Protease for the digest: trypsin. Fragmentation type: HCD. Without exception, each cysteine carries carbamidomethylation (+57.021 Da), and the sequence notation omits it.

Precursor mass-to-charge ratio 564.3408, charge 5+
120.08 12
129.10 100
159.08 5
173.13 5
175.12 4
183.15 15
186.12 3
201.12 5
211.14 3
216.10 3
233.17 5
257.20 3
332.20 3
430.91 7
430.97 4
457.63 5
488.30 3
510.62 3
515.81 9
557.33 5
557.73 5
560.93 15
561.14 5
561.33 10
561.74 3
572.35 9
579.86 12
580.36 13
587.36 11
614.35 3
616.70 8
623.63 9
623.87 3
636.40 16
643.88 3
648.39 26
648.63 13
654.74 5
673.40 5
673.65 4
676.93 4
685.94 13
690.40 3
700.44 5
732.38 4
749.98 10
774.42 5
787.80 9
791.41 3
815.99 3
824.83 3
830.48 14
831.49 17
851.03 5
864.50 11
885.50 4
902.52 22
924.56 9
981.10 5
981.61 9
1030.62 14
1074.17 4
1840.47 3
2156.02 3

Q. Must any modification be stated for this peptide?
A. Nope.

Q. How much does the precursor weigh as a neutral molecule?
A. Applying (m/z − 1.00728) × 5 yields 2816.668 Da.

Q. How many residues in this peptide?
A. 26 residues long.

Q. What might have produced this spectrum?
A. KVTGANTGKIFAMKVLKKAMIVRNAK (0.99)

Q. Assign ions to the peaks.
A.
y3 332.20
y4 488.30
y5 587.36
y6 700.44
y7 831.49
y8 902.52
y9 1030.62
y9++ 515.81
y10++ 579.86
y11++ 636.40
y12++ 685.94
y12+++ 457.63
y13++ 749.98
y15++ 851.03
y16++ 924.56
y16+++ 616.70
y17++ 981.10
y21+++ 787.80
b16++ 830.48
y1-H2O 129.10
y2-NH3 201.12
y8-NH3 885.50
b2-NH3 211.14
p-NH3^5 560.93
int TG 159.08
int GK 186.12
int NT 216.10
int KK 257.20
immonium F 120.08
p-NH3^5 isotope 561.14
y10++ isotope 580.36
y17++ isotope 981.61

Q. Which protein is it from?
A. Ribosomal protein S6 kinase beta-1 (RPS6KB1, P23443), residues 110 to 135.

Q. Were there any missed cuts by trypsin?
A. Missed sites: 6, after K1, K9, K14, K17, K18 and R23.

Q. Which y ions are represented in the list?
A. y3, y4, y5, y6, y7, y8, y9, y10, y11, y12, y13, y15, y16, y17 and y21.